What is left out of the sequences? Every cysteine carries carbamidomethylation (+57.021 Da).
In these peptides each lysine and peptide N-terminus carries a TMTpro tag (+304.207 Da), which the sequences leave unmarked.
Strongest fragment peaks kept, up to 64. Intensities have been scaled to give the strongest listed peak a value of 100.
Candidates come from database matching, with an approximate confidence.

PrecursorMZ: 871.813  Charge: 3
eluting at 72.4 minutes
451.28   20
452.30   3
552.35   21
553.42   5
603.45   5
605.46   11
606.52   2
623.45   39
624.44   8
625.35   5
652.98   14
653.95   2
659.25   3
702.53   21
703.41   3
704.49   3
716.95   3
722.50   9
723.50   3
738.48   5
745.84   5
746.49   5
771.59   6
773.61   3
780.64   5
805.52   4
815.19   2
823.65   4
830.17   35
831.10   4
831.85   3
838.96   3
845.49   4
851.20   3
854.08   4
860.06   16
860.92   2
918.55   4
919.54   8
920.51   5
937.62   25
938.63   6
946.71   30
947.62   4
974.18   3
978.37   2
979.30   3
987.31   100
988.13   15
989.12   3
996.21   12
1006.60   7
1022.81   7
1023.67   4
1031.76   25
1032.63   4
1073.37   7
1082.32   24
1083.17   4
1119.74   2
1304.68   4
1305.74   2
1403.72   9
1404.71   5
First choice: EQAN(deam)AVSEAVVSSVNTVATK, 75% / EQ(deam)ANAVSEAVVSSVNTVATK, 15%
Protein match: Gamma-synuclein (SNCG, O76070)
Position in protein: 61-80
Precursor neutral mass: 2612.417 Da
Marked peaks, assuming the first:
* 451.28 = y1
* 552.35 = y2
* 623.45 = y3
* 722.50 = y4
* 823.65 = y5
* 937.62 = y6
* 918.55 = b6
* 1304.68 = b10
* 652.98 = b10²⁺
* 1403.72 = b11
* 702.53 = b11²⁺
* 838.96 = b14²⁺
* 946.71 = b16²⁺
* 996.21 = b17²⁺
* 1031.76 = b18²⁺
* 704.49 = y4-H2O
* 919.54 = y6-H2O
* 830.17 = b14-H2O²⁺
* 987.31 = b17-H2O²⁺
* 605.46 = a3 or y3-H2O
* 1082.32 = b19²⁺ or y19-NH3²⁺
* 452.30 = y1 isotope
* 553.42 = y2 isotope
* 624.44 = y3 isotope
* 723.50 = y4 isotope
* 938.63 = y6 isotope
* 1305.74 = b10 isotope
* 1404.71 = b11 isotope

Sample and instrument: organism=Homo sapiens. Cleavage enzyme: trypsin. Spectra from Orbitrap Eclipse, fragmentation method CID. Expect fragment mass errors of up to 0.5 m/z.